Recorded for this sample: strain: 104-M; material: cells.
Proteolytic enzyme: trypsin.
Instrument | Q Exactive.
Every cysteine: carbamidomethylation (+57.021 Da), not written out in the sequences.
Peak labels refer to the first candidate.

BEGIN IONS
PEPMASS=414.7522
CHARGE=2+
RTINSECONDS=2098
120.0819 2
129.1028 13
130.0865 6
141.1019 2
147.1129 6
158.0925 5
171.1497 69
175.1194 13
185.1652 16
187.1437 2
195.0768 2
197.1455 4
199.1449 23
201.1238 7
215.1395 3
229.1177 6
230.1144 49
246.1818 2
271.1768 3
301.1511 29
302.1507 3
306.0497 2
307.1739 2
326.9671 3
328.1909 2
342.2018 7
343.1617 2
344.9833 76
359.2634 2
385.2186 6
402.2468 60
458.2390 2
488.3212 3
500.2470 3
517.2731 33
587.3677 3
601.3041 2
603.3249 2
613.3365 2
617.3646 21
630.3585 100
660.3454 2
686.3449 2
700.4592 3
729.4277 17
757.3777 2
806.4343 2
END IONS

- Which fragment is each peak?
  175.1194 -> y1 +R | 402.2468 -> y4 +GGL | 517.2731 -> y5 +D | 630.3585 -> y6 +L | 729.4277 -> y7 +V | 199.1449 -> b2 +VV | 158.0925 -> y1-NH3 | 271.1768 -> y2-NH3 | 385.2186 -> y4-NH3 | 500.2470 -> y5-NH3 | 613.3365 -> y6-NH3 | 171.1497 -> a2 | 201.1238 -> int LD-CO | 229.1177 -> int LD | 343.1617 -> int LDGG

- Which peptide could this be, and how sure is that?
  VVLDGGLR
Assignment confidence: 0.99

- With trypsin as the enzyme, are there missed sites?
  No site was missed.

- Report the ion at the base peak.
  The peak at m/z 630.3585 is the ion y6, which here means the last 6 residues (LDGGLR), charge 1+.